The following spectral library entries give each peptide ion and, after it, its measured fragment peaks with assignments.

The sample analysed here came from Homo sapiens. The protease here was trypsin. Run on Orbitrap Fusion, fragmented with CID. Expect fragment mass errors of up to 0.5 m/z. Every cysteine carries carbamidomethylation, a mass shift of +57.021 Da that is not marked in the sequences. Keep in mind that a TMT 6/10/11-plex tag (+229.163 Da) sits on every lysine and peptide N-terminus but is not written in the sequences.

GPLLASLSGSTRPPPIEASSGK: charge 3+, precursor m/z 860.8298
```text
469.35(6) [a3]
497.33(10) [b3]
557.87(7) [y9(2+)]
606.42(16) [y10(2+)]
607.33(11)
610.46(12) [b4]
671.56(10)
678.44(12) [y5]
681.52(11) [b5]
685.57(45) [b12(2+)]
686.50(5)
729.36(7)
758.59(5)
768.44(8) [b6]
788.34(5)
807.45(18) [y6]
808.73(6)
825.49(5)
829.20(18)
832.86(5)
837.92(6)
840.00(7)
841.72(8) [y15-18(2+)]
843.09(10)
844.18(10)
845.27(19)
846.46(15)
849.08(19)
850.86(14) [y15(2+)]
851.82(9)
854.94(14) [precursor-18(3+)]
906.94(5)
907.76(7)
926.81(8)
938.86(6)
950.70(20) [y17(2+) or b8-18]
951.87(17)
952.74(15)
965.55(6)
968.66(5) [b8]
969.79(5)
986.30(34) [y18(2+)]
987.54(6)
991.25(6)
995.13(5)
1017.66(9) [y8]
1031.26(7) [b19(2+)]
1042.40(7)
1043.18(8)
1056.52(6)
1065.47(6)
1110.62(5)
1111.89(6)
1112.85(5)
1147.89(23) [y21(2+)]
1176.37(23)
1177.22(6)
1203.32(8)
1204.23(8)
1211.96(100) [y10]
1212.93(84) [y10 iso1]
1213.88(37)
1214.79(7)
1353.88(6)
```
Assignment confidence: 99%

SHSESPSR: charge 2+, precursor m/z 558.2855
```text
175.10(7) [y1]
230.18(14)
245.98(5)
262.16(6) [y2]
263.07(10)
296.09(5)
297.18(7)
317.26(13) [b1]
342.08(6) [y3-17]
425.41(5)
428.15(4) [y4-18]
430.16(5)
446.26(67) [y4]
447.12(12) [y4 iso1]
453.17(9)
454.14(7)
456.66(5)
458.61(6)
461.57(5)
462.53(7)
467.94(8)
469.48(5)
479.34(21)
484.14(6)
487.35(5)
496.18(8)
501.37(6)
509.55(24)
512.15(5)
513.29(6) [a3]
522.23(8)
523.13(5)
525.30(10)
526.53(12)
528.20(24)
529.08(8)
531.33(4)
533.99(5)
538.28(14)
540.23(100)
541.23(37)
543.52(27)
545.87(5)
548.53(6)
549.50(83) [precursor-18(2+)]
551.90(5)
575.13(4)
642.40(6)
652.43(5)
662.27(7) [y6]
670.32(67) [b4]
671.34(8) [b4 iso1]
757.22(19) [b5]
799.31(13) [y7]
800.45(6) [y7 iso1]
869.29(5)
886.51(9)
923.50(5) [b7-18]
940.45(5)
942.58(9)
957.41(9)
958.36(24)
959.49(26)
960.45(21)
```
Assignment confidence: 99%

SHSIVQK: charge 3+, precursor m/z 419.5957
```text
230.16(19)
243.82(9)
247.19(6)
248.16(6)
262.29(6)
266.72(11)
271.21(9) [b3(2+)]
290.95(26)
302.28(21)
304.86(7)
313.82(21)
318.79(24)
324.35(8)
327.79(51) [b4(2+)]
349.06(8)
351.67(10)
352.44(5)
358.72(11) [y4(2+)]
363.39(14)
367.34(30)
372.95(19)
376.29(44) [y1]
377.35(39)
378.36(8)
379.04(59)
380.08(7)
384.91(6)
386.23(7)
387.33(12)
398.43(21)
401.36(13)
402.32(11)
404.35(10)
407.76(9)
408.63(17)
410.52(19)
411.25(9)
413.65(55) [precursor-18(3+)]
435.85(57)
441.41(9) [b6(2+)]
454.36(6) [b2]
477.62(10)
480.25(100)
480.85(34)
481.64(7)
484.89(9)
485.63(8)
486.45(24)
487.37(9)
488.52(7)
491.77(6)
492.87(6)
501.47(12)
504.35(35) [y2]
505.30(13) [y2 iso1]
506.35(7)
507.31(23)
541.27(8) [b3]
561.74(16)
573.23(9)
603.41(26) [y3]
604.32(8) [y3 iso1]
612.47(11)
654.37(14) [b4]
```
Assignment confidence: 98%

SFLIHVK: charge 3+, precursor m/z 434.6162
```text
158.07(3)
175.13(7)
209.19(3)
229.19(3)
230.08(10)
234.12(3)
237.09(6)
248.22(3)
306.76(71) [y3(2+)]
307.67(3)
363.26(4) [y4(2+)]
375.11(2)
376.29(64) [y1]
377.29(12) [y1 iso1]
378.30(3)
392.49(4)
400.37(5)
402.88(4)
405.69(4)
414.35(100) [b5(2+)]
415.51(5)
416.53(6)
418.44(4)
419.66(6)
423.39(6)
424.58(4)
425.42(16)
426.30(6)
428.72(8) [precursor-18(3+)]
429.46(3)
449.92(6)
459.87(4)
463.96(19) [b6(2+)]
472.74(3)
474.35(5)
475.38(85) [y2]
476.34(13) [y2 iso1]
477.37(3)
489.46(3)
490.36(3)
491.32(5)
529.05(3)
572.75(5)
573.48(3)
574.10(4)
577.38(24) [b3]
578.32(6) [b3 iso1]
595.47(5)
612.40(13) [y3]
613.42(6) [y3 iso1]
622.39(5)
629.40(4)
689.47(2)
690.53(65) [b4]
691.52(18) [b4 iso1]
692.42(3)
693.53(7)
694.41(8)
709.47(3)
710.40(7)
711.54(6)
712.45(4)
713.38(5)
714.35(3)
```
Assignment confidence: 98%